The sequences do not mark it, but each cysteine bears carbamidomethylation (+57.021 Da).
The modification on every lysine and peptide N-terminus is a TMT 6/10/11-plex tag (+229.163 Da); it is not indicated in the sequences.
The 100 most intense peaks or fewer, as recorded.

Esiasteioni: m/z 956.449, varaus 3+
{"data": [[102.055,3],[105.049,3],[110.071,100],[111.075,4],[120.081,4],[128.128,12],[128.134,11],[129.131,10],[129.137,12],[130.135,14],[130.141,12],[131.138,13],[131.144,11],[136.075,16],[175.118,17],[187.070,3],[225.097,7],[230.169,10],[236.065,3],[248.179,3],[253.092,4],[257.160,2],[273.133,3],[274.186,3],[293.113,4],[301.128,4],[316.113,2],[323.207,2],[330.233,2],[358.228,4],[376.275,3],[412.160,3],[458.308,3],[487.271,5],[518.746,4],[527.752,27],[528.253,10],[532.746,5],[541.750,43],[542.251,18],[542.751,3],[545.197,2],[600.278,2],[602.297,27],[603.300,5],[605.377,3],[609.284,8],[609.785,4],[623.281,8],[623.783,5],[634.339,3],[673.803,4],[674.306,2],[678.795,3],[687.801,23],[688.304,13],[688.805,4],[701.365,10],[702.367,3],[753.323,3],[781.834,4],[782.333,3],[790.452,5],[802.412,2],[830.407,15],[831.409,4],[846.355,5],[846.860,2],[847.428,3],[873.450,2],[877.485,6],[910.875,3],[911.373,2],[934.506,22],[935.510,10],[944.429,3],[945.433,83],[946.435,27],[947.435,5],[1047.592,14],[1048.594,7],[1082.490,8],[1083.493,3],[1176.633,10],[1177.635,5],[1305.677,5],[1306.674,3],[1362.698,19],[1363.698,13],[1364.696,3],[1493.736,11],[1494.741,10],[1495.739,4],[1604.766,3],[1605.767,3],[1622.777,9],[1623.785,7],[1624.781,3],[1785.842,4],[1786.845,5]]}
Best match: QEDVEDHYEMGEELGSGQFAIVR [0.99]
Monoisotopic mass: 2866.3282 Da | Explained intensity: 90% | Bond coverage: 20 of 22 | Taxon: Homo sapiens | Observed mass: 2866.325 Da | Order not shown by the fragments: G17-Q18, A20-I21
Peak assignments: 175.118 [y1] | 274.186 [y2] | 458.308 [y4] | 605.377 [y5] | 790.452 [y7] | 877.485 [y8] | 934.506 [y9] | 1047.592 [y10] | 1176.633 [y11] | 1305.677 [y12] | 1362.698 [y13] | 1493.736 [y14] | 1622.777 [y15] | 1785.842 [y16] | 358.228 [b1] | 487.271 [b2] | 602.297 [b3] | 701.365 [b4] | 830.407 [b5] | 945.433 [b6] | 1082.490 [b7] | 541.750 [b7^2+] | 623.281 [b8^2+] | 687.801 [b9^2+] | 753.323 [b10^2+] | 781.834 [b11^2+] | 846.355 [b12^2+] | 910.875 [b13^2+] | 257.160 [y2-17] | 1604.766 [y15-18] | 1605.767 [y15-17] | 532.746 [b7-18^2+] | 678.795 [b9-18^2+] | 330.233 [a1] | 802.412 [a5] | 187.070 [int(GE)] | 225.097 [int(DH-28)] | 253.092 [int(DH)] | 273.133 [int(HY-28)] | 293.113 [int(YE)] | 301.128 [int(HY)] | 316.113 [int(GEE)] | 545.197 [int(EDHY)] | 102.055 [immonium E] | 110.071 [immonium H] | 120.081 [immonium F] | 136.075 [immonium Y] | 230.169 [tag ion] | 128.128 [tag reporter] | 128.134 [tag reporter] | 129.131 [tag reporter] | 129.137 [tag reporter] | 130.135 [tag reporter] | 130.141 [tag reporter] | 131.138 [tag reporter] | 131.144 [tag reporter] | 111.075 [immonium H isotope] | 542.251 [b7^2+ isotope] | 542.751 [b7^2+ 2nd isotope] | 603.300 [b3 isotope] | 623.783 [b8^2+ isotope] | 688.304 [b9^2+ isotope] | 688.805 [b9^2+ 2nd isotope] | 702.367 [b4 isotope] | 782.333 [b11^2+ isotope] | 831.409 [b5 isotope] | 846.860 [b12^2+ isotope] | 911.373 [b13^2+ isotope] | 935.510 [y9 isotope] | 946.435 [b6 isotope] | 947.435 [b6 2nd isotope] | 1048.594 [y10 isotope] | 1083.493 [b7 isotope] | 1177.635 [y11 isotope] | 1306.674 [y12 isotope] | 1363.698 [y13 isotope] | 1364.696 [y13 2nd isotope] | 1494.741 [y14 isotope] | 1495.739 [y14 2nd isotope] | 1623.785 [y15 isotope] | 1624.781 [y15 2nd isotope] | 1786.845 [y16 isotope]

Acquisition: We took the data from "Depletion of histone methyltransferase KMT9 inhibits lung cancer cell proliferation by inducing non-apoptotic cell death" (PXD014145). The origin of the sample is Homo sapiens. Conditions of this sample: strain: A549; material: cells; time: 3 days after transfection; medium: DMEM with 10% fetal calf serum; mixed conditions: siControl and siKMT9alpha knock-down, 4 replicates each. Proteins were proteolysed with trypsin. Measured on Q Exactive (HCD).